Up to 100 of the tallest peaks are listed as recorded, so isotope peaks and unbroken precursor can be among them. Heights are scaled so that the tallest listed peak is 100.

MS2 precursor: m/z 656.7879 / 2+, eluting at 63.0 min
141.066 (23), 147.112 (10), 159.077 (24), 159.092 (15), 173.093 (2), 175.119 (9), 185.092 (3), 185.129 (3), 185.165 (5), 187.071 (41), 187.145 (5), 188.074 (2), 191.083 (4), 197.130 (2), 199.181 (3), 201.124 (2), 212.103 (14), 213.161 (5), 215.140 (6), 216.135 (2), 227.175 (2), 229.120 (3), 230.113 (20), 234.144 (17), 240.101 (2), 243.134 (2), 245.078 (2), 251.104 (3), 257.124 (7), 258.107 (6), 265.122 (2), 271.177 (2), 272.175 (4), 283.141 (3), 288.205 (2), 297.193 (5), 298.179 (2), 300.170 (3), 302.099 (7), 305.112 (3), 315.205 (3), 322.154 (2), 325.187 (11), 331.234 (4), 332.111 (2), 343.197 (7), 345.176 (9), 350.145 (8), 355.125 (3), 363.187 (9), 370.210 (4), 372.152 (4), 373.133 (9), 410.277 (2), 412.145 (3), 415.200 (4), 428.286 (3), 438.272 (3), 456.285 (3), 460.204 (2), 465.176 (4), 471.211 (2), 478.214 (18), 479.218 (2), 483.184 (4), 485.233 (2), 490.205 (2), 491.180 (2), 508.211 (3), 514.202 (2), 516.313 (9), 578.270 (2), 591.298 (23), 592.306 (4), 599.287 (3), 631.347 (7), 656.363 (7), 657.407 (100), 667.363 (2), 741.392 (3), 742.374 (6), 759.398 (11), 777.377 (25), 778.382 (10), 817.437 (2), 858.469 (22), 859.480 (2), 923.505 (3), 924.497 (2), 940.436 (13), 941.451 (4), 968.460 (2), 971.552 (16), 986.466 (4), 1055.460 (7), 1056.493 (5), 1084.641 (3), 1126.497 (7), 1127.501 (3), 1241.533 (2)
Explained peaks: 147.112 y1, 159.077 a2, 159.092 immonium W, 187.071 b2, 188.074 b2 iso1, 201.124 int(LD-CO), 216.135 y2-H2O, 229.120 int(LD), 230.113 a3, 234.144 y2, 240.101 b3-H2O, 245.078 int(DE), 258.107 b3, 272.175 int(WL-CO), 300.170 int(WL), 302.099 int(DAD), 345.176 y3-H2O, 355.125 b4-H2O, 363.187 y3, 373.133 b4, 415.200 int(WLD), 460.204 y4-H2O, 465.176 int(DYW), 478.214 y4, 479.218 y4 iso1, 591.298 y5, 592.306 y5 iso1, 777.377 y6, 778.382 y6 iso1, 940.436 y7, 1055.460 y8, 1126.497 y9, 1127.501 y9 iso1, 1241.533 y10
Sequence: ADADYWLDESK, probability 99%
PTMs: none
Monoisotopic mass: 1311.5619 Da
Share of listed intensity explained: 44%
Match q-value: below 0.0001
From protein: Metallo-beta-lactamase putative exported protein (Rmet_5335, Q1LCD2)
Position in protein: 188-198
Neutral mass: 1311.561 Da
Residues whose order the peaks leave open: none

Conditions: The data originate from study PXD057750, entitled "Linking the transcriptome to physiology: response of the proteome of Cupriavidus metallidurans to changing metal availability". The sample material stems from Cupriavidus metallidurans CH34. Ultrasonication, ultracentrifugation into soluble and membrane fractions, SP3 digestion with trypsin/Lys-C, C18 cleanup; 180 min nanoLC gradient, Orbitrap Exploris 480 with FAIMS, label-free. Recorded for this sample: medium: Tris-buffered mineral salt medium with sodium gluconate. The digest was prepared with trypsin. Peptides were fragmented with HCD and the spectra were recorded on Orbitrap Exploris 480.